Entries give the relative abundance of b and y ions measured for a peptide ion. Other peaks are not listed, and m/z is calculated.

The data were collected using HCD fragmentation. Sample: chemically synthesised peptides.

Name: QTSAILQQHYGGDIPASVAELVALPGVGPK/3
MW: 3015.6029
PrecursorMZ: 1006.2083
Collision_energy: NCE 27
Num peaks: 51
147.113 1 y1
230.114 5 b2
244.166 3 y2
301.187 17 y3
388.183 5 b4
400.255 2 y4
457.277 2 y5
501.267 7 b5
554.330 100 y6
614.351 5 b6
667.414 59 y7
700.334 14 b13^2
738.451 93 y8
742.409 2 b7
752.940 19 y16^2
756.876 14 b14^2
805.402 3 b15^2
809.482 1 y17^2
837.519 80 y9
840.921 13 b16^2
870.468 3 b8
884.437 9 b17^2
933.971 9 b18^2
950.603 35 y10
969.489 18 b19^2
1005.549 1 y21^2
1007.527 2 b9
1034.011 37 b20^2
1074.078 2 y22^2
1079.646 37 y11
1090.553 16 b21^2
1140.087 8 b22^2
1150.683 45 y12
1170.590 5 b10
1175.605 7 b23^2
1202.137 2 y24^2
1227.612 2 b11
1232.148 2 b24^2
1249.751 6 y13
1258.679 4 y25^2
1284.633 4 b12
1315.221 2 y26^2
1336.783 7 y14
1350.740 2 y27^2
1394.256 3 y28^2
1399.660 8 b13
1407.821 3 y15
1504.873 15 y16
1512.744 39 b14
1680.834 2 b16
1866.934 1 b18

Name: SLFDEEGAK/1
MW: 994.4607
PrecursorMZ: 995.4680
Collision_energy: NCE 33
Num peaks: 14
147.113 31 y1
201.123 48 b2
218.150 14 y2
275.171 100 y3
348.192 13 b3
404.214 76 y4
463.219 28 b4
533.257 67 y5
592.261 15 b5
648.284 49 y6
778.325 13 b7
795.352 45 y7
849.362 11 b8
908.436 5 y8

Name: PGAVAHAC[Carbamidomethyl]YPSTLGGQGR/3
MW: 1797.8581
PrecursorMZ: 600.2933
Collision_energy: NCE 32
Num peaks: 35
155.081 11 b2
175.119 6 y1
226.119 11 b3
232.140 2 y2
267.145 13 b6^2
294.167 2 y6^2
302.664 11 b7^2
325.187 17 b4
382.679 38 b8^2
396.224 8 b5
417.220 16 y4
436.733 20 y9^2
464.211 19 b9^2
474.242 100 y5
512.737 9 b10^2
518.265 2 y10^2
533.283 9 b6
556.253 6 b11^2
587.326 36 y6
598.280 7 y11^2
604.320 10 b7
688.374 36 y7
702.328 7 y13^2
737.846 2 y14^2
764.351 19 b8
775.406 41 y8
787.381 9 y15^2
822.899 4 y16^2
851.410 18 y17^2
872.458 74 y9
927.414 41 b9
1035.522 8 y10
1195.552 9 y11
1212.547 4 b12
1266.590 14 y12

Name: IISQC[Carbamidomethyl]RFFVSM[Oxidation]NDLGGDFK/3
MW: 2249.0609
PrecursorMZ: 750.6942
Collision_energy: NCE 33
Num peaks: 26
147.113 18 y1
227.175 40 b2
294.181 79 y2
314.207 3 b3
379.703 2 b6^2
409.208 8 y3
453.237 2 b7^2
466.230 15 y4
506.724 1 y9^2
523.251 45 y5
526.771 1 b8^2
550.240 2 y10^2
636.335 44 y6
751.362 29 y7
758.398 3 b6
865.405 25 y8
904.908 8 y15^2
968.938 4 y16^2
1012.440 100 y9
1012.454 100 y17^2
1052.535 13 b8
1068.996 13 y18^2
1099.472 21 y10
1151.603 12 b9
1198.541 7 y11
1238.635 3 b10

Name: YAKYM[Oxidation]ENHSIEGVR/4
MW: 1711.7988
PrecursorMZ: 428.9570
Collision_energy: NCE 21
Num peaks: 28
175.119 1 y1
235.108 2 b2
274.187 1 y2
287.171 1 y5^2
330.687 1 y6^2
331.209 9 y3
337.154 1 b5^2
351.820 2 b8^3
363.203 1 b3
380.831 6 b9^3
396.521 1 y10^3
399.217 1 y7^2
418.525 1 b10^3
450.875 1 y11^3
456.238 2 y8^2
460.251 17 y4
461.540 2 b11^3
493.573 23 y12^3
517.252 100 y13^3
520.760 3 y9^2
527.227 4 b8^2
570.743 5 b9^2
573.336 6 y5
594.277 2 y10^2
627.285 1 b10^2
660.367 4 y6
675.809 9 y11^2
720.317 1 b12^2

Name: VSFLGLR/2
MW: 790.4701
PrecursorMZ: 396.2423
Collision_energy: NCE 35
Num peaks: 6
175.119 50 y1
187.108 21 b2
345.224 45 y3
458.309 60 y4
605.377 85 y5
692.409 100 y6

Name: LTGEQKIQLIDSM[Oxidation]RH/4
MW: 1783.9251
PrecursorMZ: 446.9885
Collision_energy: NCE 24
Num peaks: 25
156.077 8 y1
215.139 22 b2
273.626 8 y4^2
312.178 1 y2
331.140 3 y5^2
387.682 5 y6^2
444.224 5 y7^2
449.753 3 b8^2
459.213 2 y3
462.250 5 y11^3
505.265 2 y12^3
508.253 4 y8^2
524.272 100 y13^3
546.245 6 y4
557.954 88 y14^3
564.795 4 y9^2
628.843 7 y10^2
657.357 1 b6
661.272 25 y5
692.872 10 y11^2
757.393 1 y12^2
774.356 7 y6
785.904 3 y13^2
887.440 3 y7
898.499 4 b8

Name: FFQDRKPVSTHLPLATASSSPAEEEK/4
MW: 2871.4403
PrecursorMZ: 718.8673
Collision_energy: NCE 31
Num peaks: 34
147.113 22 y1
203.103 4 y3^2
276.155 7 y2
295.144 8 b2
351.669 34 y6^2
395.185 7 y7^2
405.198 6 y3
448.567 6 b11^3
486.261 10 b12^3
518.612 9 b13^3
534.241 10 y4
538.230 3 b4
556.307 15 b14^3
579.986 10 b15^3
605.278 14 y5
613.669 8 b16^3
666.358 3 b18^3
672.346 29 b11^2
694.331 4 b5
702.330 95 y6
728.888 100 b12^2
777.415 6 b13^2
789.362 33 y7
822.426 8 b6
833.957 23 b14^2
869.475 32 b15^2
876.395 33 y8
909.452 4 b25^3
919.999 15 b16^2
955.518 9 b17^2
963.427 45 y9
1034.464 17 y10
1135.511 7 y11
1456.770 6 b12

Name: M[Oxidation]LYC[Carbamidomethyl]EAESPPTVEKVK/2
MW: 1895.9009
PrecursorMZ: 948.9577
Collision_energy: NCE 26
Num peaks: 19
147.113 3 y1
246.181 7 y2
261.127 34 b2
424.190 46 b3
503.319 10 y4
713.263 17 b5
737.366 8 y13^2
784.300 10 b6
800.488 5 y7
818.898 45 y14^2
897.540 100 y8
913.343 16 b7
984.572 62 y9
1000.375 23 b8
1113.615 28 y10
1184.652 35 y11
1313.695 18 y12
1473.725 24 y13
1636.789 7 y14

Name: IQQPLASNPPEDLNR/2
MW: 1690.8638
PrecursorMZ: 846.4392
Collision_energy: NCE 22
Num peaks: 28
175.119 3 y1
242.150 37 b2
289.162 4 y2
370.208 56 b3
402.246 5 y3
467.261 2 b4
517.273 4 y4
556.770 1 y10^2
580.345 7 b5
646.315 1 y5
651.382 21 b6
661.839 47 y12^2
725.868 69 y13^2
743.368 9 y6
789.897 7 y14^2
840.421 100 y7
852.457 32 b8
949.510 4 b9
954.464 21 y8
1041.496 35 y9
1112.533 17 y10
1175.605 1 b11
1225.617 4 y11
1290.632 1 b12
1322.670 99 y12
1403.717 1 b13
1450.729 16 y13
1517.759 1 b14

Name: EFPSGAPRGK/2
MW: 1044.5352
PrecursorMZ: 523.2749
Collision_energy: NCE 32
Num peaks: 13
147.113 3 y1
204.134 1 y2
277.118 5 b2
293.177 1 y6^2
336.693 3 y7^2
385.219 100 y8^2
457.288 8 y4
458.754 5 y9^2
528.325 3 y5
585.347 18 y6
672.379 29 y7
769.432 39 y8
899.437 1 b9

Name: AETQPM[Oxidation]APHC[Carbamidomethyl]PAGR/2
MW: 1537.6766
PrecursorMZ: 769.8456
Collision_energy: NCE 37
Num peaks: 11
175.119 10 y1
201.087 50 b2
302.135 10 b3
397.690 24 y7^2
400.230 46 y4
555.253 40 y10^2
560.261 18 y5
697.320 9 y6
794.373 100 y7
865.410 27 y8
1109.498 26 y10

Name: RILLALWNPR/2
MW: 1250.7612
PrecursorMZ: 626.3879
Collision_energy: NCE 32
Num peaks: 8
175.119 100 y1
272.172 31 y2
680.482 20 b6
756.415 27 y6
869.499 25 y7
980.604 51 b8
982.583 47 y8
1095.667 40 y9